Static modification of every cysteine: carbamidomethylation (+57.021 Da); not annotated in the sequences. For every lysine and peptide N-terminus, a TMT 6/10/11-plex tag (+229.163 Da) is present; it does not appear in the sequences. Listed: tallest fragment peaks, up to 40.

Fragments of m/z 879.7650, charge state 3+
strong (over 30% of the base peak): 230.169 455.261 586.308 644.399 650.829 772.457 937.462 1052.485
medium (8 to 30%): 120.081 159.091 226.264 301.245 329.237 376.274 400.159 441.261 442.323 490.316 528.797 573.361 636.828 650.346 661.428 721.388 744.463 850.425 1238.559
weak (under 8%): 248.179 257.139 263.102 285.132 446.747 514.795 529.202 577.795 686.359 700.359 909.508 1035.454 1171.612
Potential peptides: {"VLMAQHFDEVWN(+0.98)SEACNK": 0.99}
Mods: deamidation on N12; Mass error: -1.4 ppm; Share of listed intensity explained: 91%; Cleavages seen: 17 of 17; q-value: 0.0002; Source protein: ATP-dependent DNA helicase Q1 (RECQL, P46063); Location: 456-473; Protein's organism: Homo sapiens; Measured neutral mass: 2636.273 Da; Order not shown by the fragments: none
Assignments: [(120.081, "imm(F)"), (159.091, "imm(W)"), (230.169, "whole tag"), (257.139, "internal-HF-CO"), (263.102, "internal-FD"), (285.132, "internal-HF"), (301.245, "a1"), (329.237, "b1"), (376.274, "y1"), (400.159, "internal-HFD"), (442.323, "b2"), (446.747, "b6-NH3²⁺"), (455.261, "b6²⁺"), (490.316, "y2"), (528.797, "b7²⁺"), (529.202, "internal-HFDE"), (573.361, "b3"), (577.795, "b8-NH3²⁺"), (586.308, "b8²⁺"), (644.399, "b4"), (650.346, "y3"), (650.829, "b9²⁺"), (700.359, "b10²⁺"), (721.388, "y4"), (744.463, "a5"), (772.457, "b5"), (850.425, "y5"), (909.508, "b6"), (937.462, "y6"), (1035.454, "y7-NH3"), (1052.485, "y7"), (1171.612, "b8"), (1238.559, "y8")]

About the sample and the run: Sample organism: Homo sapiens. The sample: strain: SaOS-2; material: osteosarcoma cells; tmt mix: MST4 overexpression and empty vector control, three replicates each. Digestion: trypsin. Measured on Orbitrap Fusion (HCD).